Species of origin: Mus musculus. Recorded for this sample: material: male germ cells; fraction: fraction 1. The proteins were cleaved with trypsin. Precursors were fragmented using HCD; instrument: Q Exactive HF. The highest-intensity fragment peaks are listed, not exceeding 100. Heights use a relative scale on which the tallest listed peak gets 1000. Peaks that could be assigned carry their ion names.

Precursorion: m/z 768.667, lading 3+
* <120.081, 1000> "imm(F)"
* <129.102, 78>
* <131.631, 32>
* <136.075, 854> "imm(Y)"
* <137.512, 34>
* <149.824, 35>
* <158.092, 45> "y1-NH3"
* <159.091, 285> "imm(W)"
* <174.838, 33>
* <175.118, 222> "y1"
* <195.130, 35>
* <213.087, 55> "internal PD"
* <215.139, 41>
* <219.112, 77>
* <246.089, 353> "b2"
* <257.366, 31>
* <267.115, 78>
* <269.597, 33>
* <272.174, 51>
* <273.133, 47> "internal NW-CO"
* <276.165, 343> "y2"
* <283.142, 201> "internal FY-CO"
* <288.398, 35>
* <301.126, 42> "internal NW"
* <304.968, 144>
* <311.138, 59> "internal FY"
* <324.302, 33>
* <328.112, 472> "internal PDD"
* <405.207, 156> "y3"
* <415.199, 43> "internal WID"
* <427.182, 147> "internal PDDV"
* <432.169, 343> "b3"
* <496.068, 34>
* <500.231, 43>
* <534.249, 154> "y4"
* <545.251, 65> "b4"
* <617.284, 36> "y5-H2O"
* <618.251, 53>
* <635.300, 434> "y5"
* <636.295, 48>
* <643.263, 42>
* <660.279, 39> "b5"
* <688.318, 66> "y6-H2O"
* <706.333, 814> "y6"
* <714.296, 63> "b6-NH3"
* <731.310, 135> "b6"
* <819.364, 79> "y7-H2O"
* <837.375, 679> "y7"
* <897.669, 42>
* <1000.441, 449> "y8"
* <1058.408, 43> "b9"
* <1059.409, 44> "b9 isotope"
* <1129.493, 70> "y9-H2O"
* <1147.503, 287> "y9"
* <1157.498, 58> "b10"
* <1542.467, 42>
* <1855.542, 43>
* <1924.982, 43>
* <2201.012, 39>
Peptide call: MNWIDAPDDVFYMATEETR
Probability: 99%
Mods: none; Elemental formula: C101H146N24O34S2; Explained intensity: 87%; Backbone bonds with an ion: 15 of 18; Protein: Metastasis-associated protein MTA1 (Mta1, Q8K4B0); Position in protein: 648-666; Measured neutral mass: 2302.979 Da; Stretches of unproven order: M1-N2, P7-D9